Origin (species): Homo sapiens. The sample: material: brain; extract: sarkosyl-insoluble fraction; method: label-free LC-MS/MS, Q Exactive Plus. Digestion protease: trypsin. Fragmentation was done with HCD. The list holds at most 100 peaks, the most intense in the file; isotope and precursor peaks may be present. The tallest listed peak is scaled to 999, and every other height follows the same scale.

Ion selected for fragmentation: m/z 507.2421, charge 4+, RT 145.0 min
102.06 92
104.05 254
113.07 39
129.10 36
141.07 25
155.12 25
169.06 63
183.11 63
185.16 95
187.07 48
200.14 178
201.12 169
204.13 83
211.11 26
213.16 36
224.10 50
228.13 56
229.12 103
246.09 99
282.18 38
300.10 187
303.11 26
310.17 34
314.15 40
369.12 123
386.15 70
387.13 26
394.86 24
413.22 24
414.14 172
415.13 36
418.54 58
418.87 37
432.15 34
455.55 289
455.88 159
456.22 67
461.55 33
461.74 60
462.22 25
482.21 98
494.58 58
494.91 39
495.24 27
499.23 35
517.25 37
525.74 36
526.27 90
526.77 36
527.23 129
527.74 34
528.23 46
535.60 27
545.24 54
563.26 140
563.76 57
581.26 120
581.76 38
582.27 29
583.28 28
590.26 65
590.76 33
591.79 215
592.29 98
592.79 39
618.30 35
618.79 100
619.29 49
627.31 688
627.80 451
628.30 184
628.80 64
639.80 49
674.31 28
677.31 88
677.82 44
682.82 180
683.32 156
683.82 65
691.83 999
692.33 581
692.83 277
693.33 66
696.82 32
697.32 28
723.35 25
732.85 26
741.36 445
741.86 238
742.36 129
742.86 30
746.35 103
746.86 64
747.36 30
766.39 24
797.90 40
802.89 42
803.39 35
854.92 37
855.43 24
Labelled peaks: 204.13 (y2); 766.39 (y7); 461.74 (y8++); 526.27 (y9++); 591.79 (y10++); 394.86 (y10+++); 627.31 (y11++); 418.54 (y11+++); 691.83 (y12++); 461.55 (y12+++); 741.36 (y13++); 494.58 (y13+++); 797.90 (y14++); 854.92 (y15++); 187.07 (b2); 432.15 (b4); 545.24 (b5); 129.10 (y1-H2O); 618.30 (y11-H2O++); 618.79 (y11-NH3++); 682.82 (y12-H2O++); 732.85 (y13-NH3++); 169.06 (b2-H2O); 300.10 (b3-H2O); 414.14 (b4-H2O); 527.23 (b5-H2O); 102.06 (a1); 185.16 (internal IV-CO); 200.14 (internal NI-CO); 201.12 (internal VE-CO); 211.11 (internal VE-H2O); 213.16 (internal IV); 228.13 (internal NI); 229.12 (internal VE); 246.09 (internal MN); 303.11 (internal GMN); 104.05 (imm(M)); 418.87 (y11+++ isotope); 494.91 (y13+++ isotope); 495.24 (y13+++ 2nd isotope); 526.77 (y9++ isotope); 528.23 (b5-H2O isotope); 592.29 (y10++ isotope); 592.79 (y10++ 2nd isotope); 619.29 (y11-NH3++ isotope); 627.80 (y11++ isotope); 683.32 (y12-H2O++ isotope); 683.82 (y12-H2O++ 2nd isotope); 692.33 (y12++ isotope); 692.83 (y12++ 2nd isotope); 693.33 (y12++ 3rd isotope); 741.86 (y13++ isotope); 742.36 (y13++ 2nd isotope); 742.86 (y13++ 3rd isotope); 855.43 (y15++ isotope)
Candidate: EGMNIVEAMERFGSRN[Deamidated]GK
Confidence: fairly confident
Lower-ranked matches: -
Chemical formula: C83H136N26O29S2
Precursor mass error: -0.7 ppm
Backbone bonds with an ion: 11 of 17
From protein: Peptidyl-prolyl cis-trans isomerase A (PPIA, P62937)
Location: 134-151
Protein's organism: Homo sapiens
Observed mass: 2024.939 Da